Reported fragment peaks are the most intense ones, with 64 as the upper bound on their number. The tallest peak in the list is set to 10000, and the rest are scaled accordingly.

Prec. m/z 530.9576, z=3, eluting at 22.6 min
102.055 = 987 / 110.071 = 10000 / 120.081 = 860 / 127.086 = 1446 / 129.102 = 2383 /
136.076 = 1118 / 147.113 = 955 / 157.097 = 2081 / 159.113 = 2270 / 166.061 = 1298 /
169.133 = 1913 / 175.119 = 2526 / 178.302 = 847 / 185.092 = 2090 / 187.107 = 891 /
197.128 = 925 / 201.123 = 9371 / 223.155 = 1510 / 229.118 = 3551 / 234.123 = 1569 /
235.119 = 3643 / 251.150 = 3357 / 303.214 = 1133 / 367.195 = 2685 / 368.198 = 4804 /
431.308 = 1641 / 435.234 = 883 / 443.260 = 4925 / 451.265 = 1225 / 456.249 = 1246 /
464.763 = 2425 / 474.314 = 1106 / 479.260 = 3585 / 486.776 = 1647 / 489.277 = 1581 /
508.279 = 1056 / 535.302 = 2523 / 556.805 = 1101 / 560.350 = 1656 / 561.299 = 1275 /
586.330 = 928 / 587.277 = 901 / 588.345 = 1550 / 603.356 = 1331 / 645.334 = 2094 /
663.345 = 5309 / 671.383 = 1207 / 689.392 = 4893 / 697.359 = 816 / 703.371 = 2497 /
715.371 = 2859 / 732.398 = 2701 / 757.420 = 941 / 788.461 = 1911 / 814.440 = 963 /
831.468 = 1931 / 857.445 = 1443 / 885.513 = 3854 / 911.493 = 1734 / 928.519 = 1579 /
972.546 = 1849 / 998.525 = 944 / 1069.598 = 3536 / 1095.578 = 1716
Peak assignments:
110.07 H immonium
201.12 a2
663.35 b6
235.12 internal-HP
479.26 b4
229.12 b2
251.15 internal-LH
715.37 y5-17
732.40 y5
464.76 y7^2
129.10 y1-18
645.33 b6-18
185.09 internal-PS
157.10 internal-PS-28
831.47 y6
169.13 internal-PV-28
911.49 y7-17
1095.58 y9-17
928.52 y7
223.16 internal-LH-28
603.36 y4
456.25 y7-17^2
451.27 a4
303.21 y2
474.31 y3
556.81 y9^2
508.28 y8^2
102.06 E immonium
814.44 y6-17
147.11 y1
998.53 y8-17
586.33 y4-17
197.13 internal-PV
435.23 internal-LHPS
Peptide call: DLLHPSPVEEK[Carbamyl]RK 90%
PTMs: carbamylation on K11; Formula: C69H115N21O22; Calculated mass: 1589.8526 Da; Matched intensity: 57%; Bonds covered: 10 of 12; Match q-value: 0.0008; Source protein: 40S ribosomal protein S27 (O3P69_007590, A0AAW0UXX6); Location: 6-18; Neutral mass: 1589.851 Da; Residues whose order the peaks leave open: D1-L2, L3-H4

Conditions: The sample analysed here came from Scylla paramamosain. The digest was prepared with trypsin. Spectra were recorded on Orbitrap Fusion Lumos using HCD fragmentation.